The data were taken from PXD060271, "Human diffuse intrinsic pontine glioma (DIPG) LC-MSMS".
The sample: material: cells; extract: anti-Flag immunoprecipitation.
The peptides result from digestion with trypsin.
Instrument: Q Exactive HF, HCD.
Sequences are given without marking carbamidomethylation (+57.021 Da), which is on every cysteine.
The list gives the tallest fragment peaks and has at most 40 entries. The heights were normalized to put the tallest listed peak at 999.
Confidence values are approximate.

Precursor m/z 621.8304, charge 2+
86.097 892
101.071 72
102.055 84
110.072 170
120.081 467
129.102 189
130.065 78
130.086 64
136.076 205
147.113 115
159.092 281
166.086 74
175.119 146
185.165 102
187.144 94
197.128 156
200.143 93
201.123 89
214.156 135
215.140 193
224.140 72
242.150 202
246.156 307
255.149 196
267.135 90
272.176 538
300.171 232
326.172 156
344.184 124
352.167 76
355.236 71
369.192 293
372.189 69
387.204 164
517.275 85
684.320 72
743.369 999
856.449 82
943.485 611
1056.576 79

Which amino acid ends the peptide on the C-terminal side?
Arginine (R).

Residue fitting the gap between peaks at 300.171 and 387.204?
That is a gap of 87.033, so it matches serine (S) (residue mass 87.032).

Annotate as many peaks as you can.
{"86.097": "Imm-L/I", "102.055": "Imm-E", "159.092": "Imm-W", "175.119": "y1+", "201.123": "internal LS", "246.156": "y2+", "272.176": "a2+", "300.171": "b2+", "326.172": "internal PEV", "369.192": "b3-H2O+", "372.189": "y7++", "387.204": "b3+", "517.275": "y5+", "743.369": "y7+", "856.449": "y8+", "943.485": "y9+", "1056.576": "y10+"}

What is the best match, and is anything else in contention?
* WLSIPEVGDAR, probability 99%

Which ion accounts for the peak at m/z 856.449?
Peak m/z 856.449 -> y8+: the last 8 residues (IPEVGDAR), charge 1+.

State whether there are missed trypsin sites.
No site was missed.